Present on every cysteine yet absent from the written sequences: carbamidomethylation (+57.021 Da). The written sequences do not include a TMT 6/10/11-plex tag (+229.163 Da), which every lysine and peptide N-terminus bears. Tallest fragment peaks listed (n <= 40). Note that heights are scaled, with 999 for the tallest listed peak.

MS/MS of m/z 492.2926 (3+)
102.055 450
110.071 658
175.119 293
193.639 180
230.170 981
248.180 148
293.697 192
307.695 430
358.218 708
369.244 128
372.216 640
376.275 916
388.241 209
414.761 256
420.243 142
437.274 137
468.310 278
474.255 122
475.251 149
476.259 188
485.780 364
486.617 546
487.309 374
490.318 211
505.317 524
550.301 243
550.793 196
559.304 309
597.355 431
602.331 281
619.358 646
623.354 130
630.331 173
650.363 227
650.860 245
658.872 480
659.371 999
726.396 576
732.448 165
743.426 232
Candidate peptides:
1. RVEELNEK (99%)
Calculated mass: 1473.8557 Da | Bond coverage: 6 of 7 | Taxon: Gallus gallus | Order not shown by the fragments: V2-E3
Fragment matches:
mz,ion
102.055,immonium E
193.639,b1^2
230.170,tag ion
307.695,b3^2
358.218,y4-NH3^2
372.216,b4^2
376.275,y1
420.243,b5-NH3^2
468.310,b2-NH3
485.780,b6^2
486.617,p-NH3^3
487.309,y2-H2O
505.317,y2
550.301,b7^2
597.355,b3-NH3
602.331,y3-NH3
619.358,y3
726.396,b4-NH3
732.448,y4
743.426,b4

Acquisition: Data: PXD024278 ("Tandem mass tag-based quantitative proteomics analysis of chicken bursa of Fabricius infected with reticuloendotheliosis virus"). The biological material was derived from Gallus gallus. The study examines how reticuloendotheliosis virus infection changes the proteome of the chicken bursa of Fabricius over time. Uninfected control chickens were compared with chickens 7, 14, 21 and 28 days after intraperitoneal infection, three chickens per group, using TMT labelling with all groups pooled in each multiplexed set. Bursa ground in liquid nitrogen, TCA/acetone precipitation, SDS lysis, trypsin digestion, TMT labelling and pooling, high-pH reversed-phase fractionation into 6 fractions; nanoLC (EASY-nLC 1000) Q Exactive Plus DDA. Sample conditions: strain: specific-pathogen-free chicken; material: bursa of Fabricius; fraction: 5. Proteins were cut into peptides with trypsin. The mass spectrometer used was Q Exactive Plus, with HCD as the fragmentation method.